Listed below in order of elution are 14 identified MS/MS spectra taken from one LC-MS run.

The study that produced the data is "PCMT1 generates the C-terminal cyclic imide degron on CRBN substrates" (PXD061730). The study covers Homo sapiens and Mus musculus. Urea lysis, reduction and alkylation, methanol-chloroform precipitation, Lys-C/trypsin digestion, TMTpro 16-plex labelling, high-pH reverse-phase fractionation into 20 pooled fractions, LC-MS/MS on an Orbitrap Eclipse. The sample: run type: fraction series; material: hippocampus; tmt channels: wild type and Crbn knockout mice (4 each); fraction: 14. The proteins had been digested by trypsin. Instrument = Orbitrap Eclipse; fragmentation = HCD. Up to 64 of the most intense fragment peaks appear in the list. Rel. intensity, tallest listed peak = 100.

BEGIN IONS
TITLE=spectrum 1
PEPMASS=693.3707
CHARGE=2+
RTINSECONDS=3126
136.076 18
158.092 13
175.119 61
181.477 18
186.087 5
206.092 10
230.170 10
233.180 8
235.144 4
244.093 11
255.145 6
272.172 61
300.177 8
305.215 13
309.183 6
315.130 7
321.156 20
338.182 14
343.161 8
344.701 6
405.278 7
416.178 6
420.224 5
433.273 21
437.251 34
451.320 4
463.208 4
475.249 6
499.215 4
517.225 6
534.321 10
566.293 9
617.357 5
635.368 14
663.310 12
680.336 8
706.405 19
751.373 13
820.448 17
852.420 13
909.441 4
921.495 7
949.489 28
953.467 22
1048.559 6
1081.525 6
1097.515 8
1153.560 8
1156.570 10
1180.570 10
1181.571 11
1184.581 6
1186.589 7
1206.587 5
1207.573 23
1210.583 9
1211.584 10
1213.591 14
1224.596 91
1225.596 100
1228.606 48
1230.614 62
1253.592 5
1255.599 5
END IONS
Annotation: {"175.119": "y1", "338.182": "y2", "437.251": "y3", "566.293": "y4", "680.336": "y5", "751.373": "y6", "852.420": "y7", "953.467": "y8", "433.273": "b1", "534.321": "b2", "635.368": "b3", "706.405": "b4", "820.448": "b5", "949.489": "b6", "1048.559": "b7", "158.092": "y1-NH3", "321.156": "y2-NH3", "420.224": "y3-NH3", "663.310": "y5-NH3", "617.357": "b3-H2O", "405.278": "a1", "921.495": "a6", "315.130": "internal-ANE", "343.161": "internal-NEV", "416.178": "internal-TANE", "136.076": "imm. Y", "305.215": "tag ion"}
Putative peptide: [+304.2071]-QTTANEVYR (prob. 99%)
Monoisotopic mass: 1384.7271 Da
Precursor error: -0.2 ppm
Explained intensity: 40%
Taxon: Mus musculus

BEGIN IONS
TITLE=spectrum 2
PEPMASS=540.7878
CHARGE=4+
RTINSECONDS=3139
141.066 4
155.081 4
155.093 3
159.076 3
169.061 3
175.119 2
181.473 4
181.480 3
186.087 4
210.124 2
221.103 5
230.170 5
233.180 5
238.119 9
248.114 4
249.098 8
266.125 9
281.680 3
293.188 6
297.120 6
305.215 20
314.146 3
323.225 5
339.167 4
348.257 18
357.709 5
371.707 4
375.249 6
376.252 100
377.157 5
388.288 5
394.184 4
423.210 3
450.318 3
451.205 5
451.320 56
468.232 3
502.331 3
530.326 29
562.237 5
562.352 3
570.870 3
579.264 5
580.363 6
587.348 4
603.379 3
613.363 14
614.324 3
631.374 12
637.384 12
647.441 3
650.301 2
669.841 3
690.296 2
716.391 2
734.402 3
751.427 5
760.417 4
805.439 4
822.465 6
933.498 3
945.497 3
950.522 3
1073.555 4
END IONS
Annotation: {"451.320": "y1", "580.363": "y2", "637.384": "y3", "751.427": "y4", "822.465": "y5", "950.522": "y6", "376.252": "b1", "530.326": "b3", "631.374": "b4", "760.417": "b5", "945.497": "b7", "1073.555": "b8", "669.841": "b10(2+)", "562.352": "y2-H2O", "281.680": "y2-H2O(2+)", "734.402": "y4-NH3", "805.439": "y5-NH3", "933.498": "y6-NH3", "613.363": "b4-H2O", "348.257": "a1", "502.331": "a3", "603.379": "a4", "141.066": "internal-GT-H2O", "155.081": "internal-PG", "159.076": "internal-GT", "186.087": "internal-GQ", "266.125": "internal-QH", "314.146": "internal-GQQ", "394.184": "internal-QQH", "451.205": "internal-GQQH", "305.215": "tag ion"}
Putative peptide: [+304.2071]-APGTEGQQHQANGEK[+304.2071] (prob. 99%)
Monoisotopic mass: 2159.1216 Da
Precursor error: +0.2 ppm
Explained intensity: 72%
Taxon: Mus musculus

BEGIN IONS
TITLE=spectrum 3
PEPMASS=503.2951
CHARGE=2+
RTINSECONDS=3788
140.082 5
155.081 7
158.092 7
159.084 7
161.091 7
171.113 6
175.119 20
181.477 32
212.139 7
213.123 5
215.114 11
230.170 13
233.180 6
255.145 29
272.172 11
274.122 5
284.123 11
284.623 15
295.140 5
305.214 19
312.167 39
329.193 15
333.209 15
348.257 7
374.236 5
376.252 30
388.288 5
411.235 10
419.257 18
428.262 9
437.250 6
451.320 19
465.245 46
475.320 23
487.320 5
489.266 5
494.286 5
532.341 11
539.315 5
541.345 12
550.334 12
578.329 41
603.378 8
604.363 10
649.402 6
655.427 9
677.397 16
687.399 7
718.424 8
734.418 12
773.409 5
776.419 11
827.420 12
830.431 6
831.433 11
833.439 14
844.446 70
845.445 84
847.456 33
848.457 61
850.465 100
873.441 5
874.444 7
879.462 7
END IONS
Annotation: {"175.119": "y1", "272.172": "y2", "329.193": "y3", "428.262": "y4", "578.329": "b3", "677.397": "b4", "734.418": "b5", "158.092": "y1-NH3", "255.145": "y2-NH3", "312.167": "y3-NH3", "411.235": "y4-NH3", "550.334": "a3", "649.402": "a4", "494.286": "p-H2O(2+)", "305.214": "tag ion"}
Putative peptide: [+304.2071]-MAAVGPR (prob. 85%)
Monoisotopic mass: 1004.5762 Da
Precursor error: -0.5 ppm
Explained intensity: 24%
Taxon: Homo sapiens

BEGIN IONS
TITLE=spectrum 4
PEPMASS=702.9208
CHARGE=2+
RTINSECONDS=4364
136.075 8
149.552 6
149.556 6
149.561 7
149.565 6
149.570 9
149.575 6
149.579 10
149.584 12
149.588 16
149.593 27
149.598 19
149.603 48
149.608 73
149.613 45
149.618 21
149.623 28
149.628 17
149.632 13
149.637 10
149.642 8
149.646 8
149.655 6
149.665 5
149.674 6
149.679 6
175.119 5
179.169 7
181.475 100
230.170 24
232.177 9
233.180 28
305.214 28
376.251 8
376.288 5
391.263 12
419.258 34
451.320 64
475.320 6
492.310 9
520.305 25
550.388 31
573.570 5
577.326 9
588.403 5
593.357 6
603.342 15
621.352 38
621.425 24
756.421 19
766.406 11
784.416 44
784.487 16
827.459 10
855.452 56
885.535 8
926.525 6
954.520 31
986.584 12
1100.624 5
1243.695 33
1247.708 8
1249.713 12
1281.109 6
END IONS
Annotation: {"451.320": "y1", "550.388": "y2", "621.425": "y3", "784.487": "y4", "885.535": "y5", "986.584": "y6", "419.258": "b1", "520.305": "b2", "621.352": "b3", "784.416": "b4", "855.452": "b5", "954.520": "b6", "603.342": "b3-H2O", "766.406": "b4-H2O", "391.263": "a1", "492.310": "a2", "593.357": "a3", "756.421": "a4", "827.459": "a5", "926.525": "a6", "136.075": "imm. Y", "305.214": "tag ion"}
Putative peptide: [+304.2071]-NTTYAVK[+304.2071] (prob. 99%)
Monoisotopic mass: 1403.8270 Da
Precursor error: +0.1 ppm
Explained intensity: 42%
Taxon: Mus musculus

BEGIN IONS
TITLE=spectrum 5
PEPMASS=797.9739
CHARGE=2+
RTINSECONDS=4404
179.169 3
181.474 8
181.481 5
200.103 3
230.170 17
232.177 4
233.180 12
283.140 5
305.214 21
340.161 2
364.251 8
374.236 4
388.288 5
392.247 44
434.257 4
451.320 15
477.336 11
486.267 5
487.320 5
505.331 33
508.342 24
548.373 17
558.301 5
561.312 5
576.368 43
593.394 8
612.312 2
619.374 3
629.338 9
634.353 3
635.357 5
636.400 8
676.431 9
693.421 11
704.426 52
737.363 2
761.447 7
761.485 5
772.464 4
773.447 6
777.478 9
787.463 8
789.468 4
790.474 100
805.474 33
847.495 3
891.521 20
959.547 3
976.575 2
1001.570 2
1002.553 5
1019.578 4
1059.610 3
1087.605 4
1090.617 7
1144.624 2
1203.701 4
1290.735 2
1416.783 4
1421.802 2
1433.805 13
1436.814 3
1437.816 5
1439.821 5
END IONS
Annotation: {"451.320": "y1", "508.342": "y2", "636.400": "y3", "693.421": "y4", "790.474": "y5", "891.521": "y6", "1019.578": "y7", "1090.617": "y8", "1203.701": "y9", "392.247": "b1", "505.331": "b2", "576.368": "b3", "704.426": "b4", "805.474": "b5", "959.547": "b7", "1087.605": "b8", "1144.624": "b9", "619.374": "y3-NH3", "773.447": "y5-NH3", "1001.570": "y7-H2O", "1002.553": "y7-NH3", "487.320": "b2-H2O", "787.463": "b5-H2O", "364.251": "a1", "477.336": "a2", "548.373": "a3", "676.431": "a4", "777.478": "a5", "1059.610": "a8", "789.468": "p-NH3(2+)", "200.103": "internal-AQ", "283.140": "internal-PGQ", "340.161": "internal-PGQG", "305.214": "tag ion"}
Putative peptide: [+304.2071]-SLAQTPGQGK[+304.2071] (prob. 99%)
Monoisotopic mass: 1593.9336 Da
Precursor error: -0.2 ppm
Explained intensity: 76%
Taxon: Mus musculus

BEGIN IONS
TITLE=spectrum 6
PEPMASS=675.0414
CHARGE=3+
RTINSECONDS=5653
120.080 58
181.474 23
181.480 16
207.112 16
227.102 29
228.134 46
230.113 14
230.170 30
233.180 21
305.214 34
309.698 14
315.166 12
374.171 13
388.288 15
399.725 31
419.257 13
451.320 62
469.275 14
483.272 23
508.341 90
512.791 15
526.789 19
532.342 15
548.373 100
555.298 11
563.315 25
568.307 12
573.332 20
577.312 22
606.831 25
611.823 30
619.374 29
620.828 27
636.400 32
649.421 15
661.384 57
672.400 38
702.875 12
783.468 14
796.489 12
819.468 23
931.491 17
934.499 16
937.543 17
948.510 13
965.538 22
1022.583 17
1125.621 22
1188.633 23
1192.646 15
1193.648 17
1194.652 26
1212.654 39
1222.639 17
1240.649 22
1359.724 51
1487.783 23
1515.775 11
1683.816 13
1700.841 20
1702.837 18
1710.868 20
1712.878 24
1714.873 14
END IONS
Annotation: {"451.320": "y1", "508.341": "y2", "636.400": "y3", "783.468": "y4", "965.538": "b5", "483.272": "b5(2+)", "526.789": "b6(2+)", "577.312": "b7(2+)", "1240.649": "b8", "620.828": "b8(2+)", "1515.775": "b10", "619.374": "y3-NH3", "573.332": "b2-NH3", "672.400": "b3-NH3", "819.468": "b4-NH3", "948.510": "b5-NH3", "568.307": "b7-H2O(2+)", "1222.639": "b8-H2O", "611.823": "b8-H2O(2+)", "937.543": "a5", "1212.654": "a8", "1487.783": "a10", "120.080": "imm. F", "305.214": "tag ion"}
Putative peptide: [+304.2071]-REVFESTSFQGK[+304.2071] (prob. 99%)
Monoisotopic mass: 2022.1031 Da
Precursor error: -0.4 ppm
Explained intensity: 43%

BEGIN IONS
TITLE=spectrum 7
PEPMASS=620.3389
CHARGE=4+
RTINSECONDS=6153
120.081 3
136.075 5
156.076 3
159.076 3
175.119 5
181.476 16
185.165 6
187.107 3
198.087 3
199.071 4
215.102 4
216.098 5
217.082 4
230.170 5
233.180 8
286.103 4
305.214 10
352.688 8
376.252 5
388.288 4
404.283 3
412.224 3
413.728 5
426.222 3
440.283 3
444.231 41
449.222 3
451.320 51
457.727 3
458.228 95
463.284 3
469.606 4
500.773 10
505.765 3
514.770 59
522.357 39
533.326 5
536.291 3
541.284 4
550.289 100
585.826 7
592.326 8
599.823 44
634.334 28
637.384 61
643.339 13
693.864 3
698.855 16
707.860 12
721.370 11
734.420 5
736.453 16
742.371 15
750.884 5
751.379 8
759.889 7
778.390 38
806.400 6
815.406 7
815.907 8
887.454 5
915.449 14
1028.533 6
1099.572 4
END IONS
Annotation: {"451.320": "y1", "522.357": "y2", "637.384": "y3", "736.453": "y4", "376.252": "b1", "463.284": "b2", "592.326": "b3", "721.370": "b4", "778.390": "b5", "915.449": "b6", "458.228": "b6(2+)", "1028.533": "b7", "514.770": "b7(2+)", "1099.572": "b8", "550.289": "b8(2+)", "599.823": "b9(2+)", "643.339": "b10(2+)", "707.860": "b11(2+)", "751.379": "b12(2+)", "815.406": "b13(2+)", "449.222": "b6-H2O(2+)", "505.765": "b7-H2O(2+)", "541.284": "b8-H2O(2+)", "634.334": "b10-H2O(2+)", "698.855": "b11-H2O(2+)", "742.371": "b12-H2O(2+)", "806.400": "b13-H2O(2+)", "887.454": "a6", "187.107": "internal-VS", "198.087": "internal-SQ-H2O", "199.071": "internal-SE-H2O", "215.102": "internal-VD", "216.098": "internal-SQ", "217.082": "internal-SE", "305.214": "tag ion", "815.907": "b13(2+) isotope"}
Putative peptide: [+304.2071]-ASEEGHLAVSESQLVDAK[+304.2071] (prob. 99%)
Monoisotopic mass: 2477.3259 Da
Precursor error: +0.2 ppm
Explained intensity: 80%
Taxon: Mus musculus

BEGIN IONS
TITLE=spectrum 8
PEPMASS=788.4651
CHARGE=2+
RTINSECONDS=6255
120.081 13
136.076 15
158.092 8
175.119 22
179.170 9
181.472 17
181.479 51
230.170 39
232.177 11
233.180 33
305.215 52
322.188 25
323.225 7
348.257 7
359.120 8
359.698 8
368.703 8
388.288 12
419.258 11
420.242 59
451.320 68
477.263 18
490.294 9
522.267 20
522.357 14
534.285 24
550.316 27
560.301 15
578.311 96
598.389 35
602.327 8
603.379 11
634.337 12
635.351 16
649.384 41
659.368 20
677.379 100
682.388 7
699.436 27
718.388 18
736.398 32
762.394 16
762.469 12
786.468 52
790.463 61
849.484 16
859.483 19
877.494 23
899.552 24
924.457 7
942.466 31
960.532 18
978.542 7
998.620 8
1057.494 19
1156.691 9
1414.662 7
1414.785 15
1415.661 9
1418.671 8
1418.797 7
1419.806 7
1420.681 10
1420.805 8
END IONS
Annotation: {"451.320": "y1", "598.389": "y2", "699.436": "y3", "786.468": "y4", "899.552": "y5", "998.620": "y6", "1156.691": "y8", "420.242": "b1", "477.263": "b2", "578.311": "b3", "677.379": "b4", "790.463": "b5", "877.494": "b6", "978.542": "b7", "560.301": "b3-H2O", "659.368": "b4-H2O", "859.483": "b6-H2O", "960.532": "b7-H2O", "550.316": "a3", "649.384": "a4", "762.469": "a5", "120.081": "imm. F", "305.215": "tag ion"}
Putative peptide: [+304.2071]-DGTVISTFK[+304.2071] (prob. 99%)
Monoisotopic mass: 1574.9165 Da
Precursor error: -0.5 ppm
Explained intensity: 56%
Likely co-fragmented peptide: [+304.2071]-VDDQIYSEFR, 2+, precursor 788.40. Ions: y1 175.119, y2 322.188, b3 634.337, b4 762.394, y7 942.466, y8 1057.494

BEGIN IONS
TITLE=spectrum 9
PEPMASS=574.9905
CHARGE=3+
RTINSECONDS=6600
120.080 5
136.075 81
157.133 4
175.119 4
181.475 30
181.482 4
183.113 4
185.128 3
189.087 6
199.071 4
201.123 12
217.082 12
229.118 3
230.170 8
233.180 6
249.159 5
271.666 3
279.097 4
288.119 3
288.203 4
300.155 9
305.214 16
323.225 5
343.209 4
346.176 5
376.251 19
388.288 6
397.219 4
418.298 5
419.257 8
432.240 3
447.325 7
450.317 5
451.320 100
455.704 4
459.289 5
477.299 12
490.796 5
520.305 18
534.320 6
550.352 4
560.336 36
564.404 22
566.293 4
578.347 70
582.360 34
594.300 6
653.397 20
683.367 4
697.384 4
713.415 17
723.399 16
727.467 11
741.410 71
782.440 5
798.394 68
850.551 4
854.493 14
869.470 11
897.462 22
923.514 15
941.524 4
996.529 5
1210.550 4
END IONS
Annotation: {"451.320": "y1", "582.360": "y2", "653.397": "y3", "782.440": "y4", "869.470": "y5", "376.251": "b1", "477.299": "b2", "578.347": "b3", "741.410": "b4", "854.493": "b5", "941.524": "b6", "459.289": "b2-H2O", "560.336": "b3-H2O", "723.399": "b4-H2O", "923.514": "b6-H2O", "550.352": "a3", "713.415": "a4", "183.113": "internal-LS-H2O", "189.087": "internal-SE-CO", "199.071": "internal-SE-H2O", "201.123": "internal-LS", "217.082": "internal-SE", "288.119": "internal-SEA", "136.075": "imm. Y", "305.214": "tag ion"}
Putative peptide: [+304.2071]-ATTYLSEAMK[+304.2071] (prob. 99%)
Monoisotopic mass: 1721.9519 Da
Precursor error: -1.3 ppm
Explained intensity: 64%
Taxon: Mus musculus
Likely co-fragmented peptide: [+304.2071]-NTYDVVYLK[+304.2071], 3+, precursor 575.00. Ions: b2 520.305, y2 564.404, b3 683.367, y3 727.467, b4 798.394, b5 897.462, b6 996.529

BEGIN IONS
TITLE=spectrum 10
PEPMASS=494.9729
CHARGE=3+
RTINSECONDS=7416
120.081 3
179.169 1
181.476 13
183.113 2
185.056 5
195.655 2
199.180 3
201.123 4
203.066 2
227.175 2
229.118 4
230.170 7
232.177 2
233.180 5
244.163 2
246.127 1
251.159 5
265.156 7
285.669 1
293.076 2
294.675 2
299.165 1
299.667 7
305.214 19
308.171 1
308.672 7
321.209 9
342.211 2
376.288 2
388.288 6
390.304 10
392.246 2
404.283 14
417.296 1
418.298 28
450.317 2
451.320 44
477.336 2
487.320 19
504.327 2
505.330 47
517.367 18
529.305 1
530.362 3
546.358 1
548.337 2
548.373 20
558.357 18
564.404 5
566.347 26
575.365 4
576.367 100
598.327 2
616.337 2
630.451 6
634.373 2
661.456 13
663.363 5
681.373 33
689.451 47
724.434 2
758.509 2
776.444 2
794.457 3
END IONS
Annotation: {"451.320": "y1", "566.347": "y2", "681.373": "y3", "794.457": "y4", "418.298": "b1", "505.330": "b2", "576.367": "b3", "689.451": "b4", "548.337": "y2-H2O", "663.363": "y3-H2O", "776.444": "y4-H2O", "487.320": "b2-H2O", "558.357": "b3-H2O", "390.304": "a1", "477.336": "a2", "548.373": "a3", "661.456": "a4", "199.180": "internal-LL-CO", "201.123": "internal-LD-CO", "227.175": "internal-LL", "229.118": "internal-LD", "305.214": "tag ion"}
Putative peptide: [+304.2071]-ISALLDDK[+304.2071] (prob. 99%)
Monoisotopic mass: 1481.8950 Da
Precursor error: +1.2 ppm
Explained intensity: 73%
Taxon: Mus musculus

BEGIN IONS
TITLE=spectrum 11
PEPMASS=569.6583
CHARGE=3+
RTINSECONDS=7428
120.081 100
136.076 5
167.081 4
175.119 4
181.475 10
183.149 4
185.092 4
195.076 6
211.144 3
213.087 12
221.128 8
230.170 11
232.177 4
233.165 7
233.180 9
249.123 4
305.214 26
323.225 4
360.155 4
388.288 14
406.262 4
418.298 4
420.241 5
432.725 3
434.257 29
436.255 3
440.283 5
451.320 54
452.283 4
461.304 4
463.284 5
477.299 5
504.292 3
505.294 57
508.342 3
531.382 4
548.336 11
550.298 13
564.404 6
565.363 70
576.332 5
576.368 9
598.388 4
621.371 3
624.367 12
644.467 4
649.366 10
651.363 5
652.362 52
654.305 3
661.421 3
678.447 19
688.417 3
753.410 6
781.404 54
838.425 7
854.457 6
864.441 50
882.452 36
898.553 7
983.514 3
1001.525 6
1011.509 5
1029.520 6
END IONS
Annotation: {"451.320": "y1", "565.363": "y2", "678.447": "y3", "434.257": "b1", "505.294": "b2", "652.362": "b3", "781.404": "b4", "882.452": "b5", "1029.520": "b6", "548.336": "y2-NH3", "661.421": "y3-NH3", "864.441": "b5-H2O", "1011.509": "b6-H2O", "406.262": "a1", "477.299": "a2", "624.367": "a3", "753.410": "a4", "854.457": "a5", "1001.525": "a6", "221.128": "internal-TF-CO", "249.123": "internal-TF", "120.081": "imm. F", "305.214": "tag ion"}
Putative peptide: [+304.2071]-EAFETFINK[+304.2071] (prob. 99%)
Monoisotopic mass: 1705.9536 Da
Precursor error: -0.3 ppm
Explained intensity: 73%

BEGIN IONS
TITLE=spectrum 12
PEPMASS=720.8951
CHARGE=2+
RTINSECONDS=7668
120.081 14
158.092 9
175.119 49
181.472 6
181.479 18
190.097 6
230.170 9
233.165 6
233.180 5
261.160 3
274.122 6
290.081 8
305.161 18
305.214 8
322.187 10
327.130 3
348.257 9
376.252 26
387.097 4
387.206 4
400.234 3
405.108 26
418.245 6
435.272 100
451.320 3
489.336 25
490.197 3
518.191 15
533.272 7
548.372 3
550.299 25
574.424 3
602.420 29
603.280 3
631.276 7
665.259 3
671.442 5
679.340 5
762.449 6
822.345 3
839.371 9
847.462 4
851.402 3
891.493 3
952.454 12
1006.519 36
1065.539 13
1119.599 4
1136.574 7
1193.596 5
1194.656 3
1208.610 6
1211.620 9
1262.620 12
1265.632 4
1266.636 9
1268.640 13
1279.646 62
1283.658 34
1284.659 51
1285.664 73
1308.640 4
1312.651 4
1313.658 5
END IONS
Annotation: {"175.119": "y1", "322.187": "y2", "435.272": "y3", "550.299": "y4", "679.340": "y5", "839.371": "y6", "952.454": "y7", "1065.539": "y8", "533.272": "y8(2+)", "376.252": "b1", "489.336": "b2", "602.420": "b3", "762.449": "b4", "891.493": "b5", "1006.519": "b6", "1119.599": "b7", "158.092": "y1-NH3", "305.161": "y2-NH3", "418.245": "y3-NH3", "822.345": "y6-NH3", "348.257": "a1", "574.424": "a3", "233.165": "internal-LF-CO", "261.160": "internal-LF", "274.122": "internal-LC[+57.0215]", "290.081": "internal-C[+57.0215]E", "387.097": "internal-C[+57.0215]ED-H2O", "387.206": "internal-LLC[+57.0215]", "405.108": "internal-C[+57.0215]ED", "518.191": "internal-LC[+57.0215]ED", "120.081": "imm. F", "305.214": "tag ion"}
Putative peptide: [+304.2071]-ALLC[+57.0215]EDLFR (prob. 99%)
Monoisotopic mass: 1439.7767 Da
Precursor error: -0.7 ppm
Explained intensity: 56%
Taxon: Mus musculus

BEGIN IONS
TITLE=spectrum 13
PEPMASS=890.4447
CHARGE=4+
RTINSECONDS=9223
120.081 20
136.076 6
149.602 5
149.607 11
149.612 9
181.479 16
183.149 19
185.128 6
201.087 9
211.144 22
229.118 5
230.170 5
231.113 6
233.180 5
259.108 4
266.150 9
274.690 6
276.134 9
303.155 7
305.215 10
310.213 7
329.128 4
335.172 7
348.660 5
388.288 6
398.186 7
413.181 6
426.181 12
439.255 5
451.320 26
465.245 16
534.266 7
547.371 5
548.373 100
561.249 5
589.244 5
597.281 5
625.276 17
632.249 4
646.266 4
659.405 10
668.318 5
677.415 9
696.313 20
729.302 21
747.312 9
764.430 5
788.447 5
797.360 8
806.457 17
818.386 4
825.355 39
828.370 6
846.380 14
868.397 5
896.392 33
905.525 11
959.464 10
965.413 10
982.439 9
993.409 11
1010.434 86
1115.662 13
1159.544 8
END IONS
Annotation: {"451.320": "y1", "548.373": "y2", "274.690": "y2(2+)", "677.415": "y3", "806.457": "y4", "905.525": "y5", "1115.662": "y7", "465.245": "b1", "625.276": "b2", "696.313": "b3", "825.355": "b4", "896.392": "b5", "1010.434": "b6", "659.405": "y3-H2O", "788.447": "y4-H2O", "993.409": "b6-NH3", "597.281": "a2", "668.318": "a3", "797.360": "a4", "868.397": "a5", "982.439": "a6", "183.149": "internal-PL-CO", "185.128": "internal-LA", "201.087": "internal-AE", "211.144": "internal-PL", "229.118": "internal-VE", "266.150": "internal-PPA", "276.134": "internal-FQ", "310.213": "internal-PLV", "329.128": "internal-PAC[+57.0215]", "426.181": "internal-PPAC[+57.0215]", "439.255": "internal-PLVE", "589.244": "internal-PPAC[+57.0215]Y", "646.266": "internal-PPAC[+57.0215]YG", "120.081": "imm. F", "136.076": "imm. Y", "305.215": "tag ion"}
Putative peptide: [+304.2071]-C[+57.0215]C[+57.0215]AEANPPAC[+57.0215]YGTVLAEFQPLVEEPK[+304.2071] (prob. 90%)
Monoisotopic mass: 3557.7490 Da
Precursor error: +0.2 ppm
Explained intensity: 75%
Taxon: Mus musculus

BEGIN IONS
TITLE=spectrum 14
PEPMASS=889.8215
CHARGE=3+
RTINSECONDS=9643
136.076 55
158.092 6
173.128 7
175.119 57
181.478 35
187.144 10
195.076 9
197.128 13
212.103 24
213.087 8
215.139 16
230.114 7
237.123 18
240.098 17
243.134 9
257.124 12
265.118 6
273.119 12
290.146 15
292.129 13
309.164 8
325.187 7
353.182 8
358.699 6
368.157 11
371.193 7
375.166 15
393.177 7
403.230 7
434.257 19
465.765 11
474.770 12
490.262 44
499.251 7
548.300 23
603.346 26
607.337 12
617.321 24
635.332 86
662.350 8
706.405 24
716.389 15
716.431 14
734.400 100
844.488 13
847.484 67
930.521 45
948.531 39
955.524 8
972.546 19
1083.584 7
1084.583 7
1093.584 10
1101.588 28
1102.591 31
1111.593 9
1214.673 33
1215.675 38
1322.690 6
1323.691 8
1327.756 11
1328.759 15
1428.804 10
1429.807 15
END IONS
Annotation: {"175.119": "y1", "290.146": "y2", "403.230": "y3", "490.262": "y4", "603.346": "y5", "716.431": "y6", "844.488": "y7", "972.546": "y8", "1101.588": "y9", "1214.673": "y10", "1327.756": "y11", "1428.804": "y12", "434.257": "b1", "548.300": "b2", "635.332": "b3", "734.400": "b4", "847.484": "b5", "948.531": "b6", "1111.593": "b7", "158.092": "y1-NH3", "273.119": "y2-NH3", "237.123": "y4-NH3(2+)", "955.524": "y8-NH3", "1083.584": "y9-H2O", "617.321": "b3-H2O", "716.389": "b4-H2O", "930.521": "b6-H2O", "1093.584": "b7-H2O", "1322.690": "b9-H2O", "607.337": "a3", "706.405": "a4", "187.144": "internal-LT-CO", "197.128": "internal-LT-H2O", "212.103": "internal-QT-H2O", "215.139": "internal-LT", "230.114": "internal-QT", "243.134": "internal-LE", "257.124": "internal-QQ", "265.118": "internal-TY", "292.129": "internal-YQ", "353.182": "internal-LEQ-H2O", "371.193": "internal-LEQ", "375.166": "internal-TYQ-H2O", "393.177": "internal-TYQ", "499.251": "internal-LEQQ", "136.076": "imm. Y", "1084.583": "y9-H2O isotope", "1102.591": "y9 isotope", "1215.675": "y10 isotope", "1323.691": "b9-H2O isotope", "1328.759": "y11 isotope", "1429.807": "y12 isotope"}
Putative peptide: [+304.2071]-ENSVLTYQTILEQQILSIDR (prob. 99%)
Monoisotopic mass: 2666.4452 Da
Precursor error: -0.9 ppm
Explained intensity: 89%
Taxon: Mus musculus